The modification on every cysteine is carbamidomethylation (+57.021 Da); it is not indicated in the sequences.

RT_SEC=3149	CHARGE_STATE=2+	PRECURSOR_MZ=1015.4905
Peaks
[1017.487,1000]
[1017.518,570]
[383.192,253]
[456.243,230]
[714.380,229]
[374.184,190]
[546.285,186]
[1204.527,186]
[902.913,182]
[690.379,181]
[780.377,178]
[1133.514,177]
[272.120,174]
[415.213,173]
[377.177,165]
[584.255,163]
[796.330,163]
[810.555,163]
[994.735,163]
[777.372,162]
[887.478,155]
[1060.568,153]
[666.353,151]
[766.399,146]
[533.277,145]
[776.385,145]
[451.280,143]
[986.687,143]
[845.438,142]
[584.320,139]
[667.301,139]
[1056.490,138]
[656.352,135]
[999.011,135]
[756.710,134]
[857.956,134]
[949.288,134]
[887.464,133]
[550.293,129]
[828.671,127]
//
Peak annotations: y5+ 667.301 | b6+ 714.380
Peptide call: LLMDQLIAHEAQEEAYR [weak, 60%] / SHLRPAWRCQANGAYSR [very weak, 10%]
Different peptides fit this precursor.
Neutral mass: 2028.966 Da

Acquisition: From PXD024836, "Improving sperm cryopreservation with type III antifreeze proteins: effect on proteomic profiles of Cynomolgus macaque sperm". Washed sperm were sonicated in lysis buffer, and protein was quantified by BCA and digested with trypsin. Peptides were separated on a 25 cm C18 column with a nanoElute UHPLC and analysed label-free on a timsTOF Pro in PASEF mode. Sample details: organism: Macaca fascicularis; material: sperm. The protease here was trypsin. The instrument was timsTOF Pro.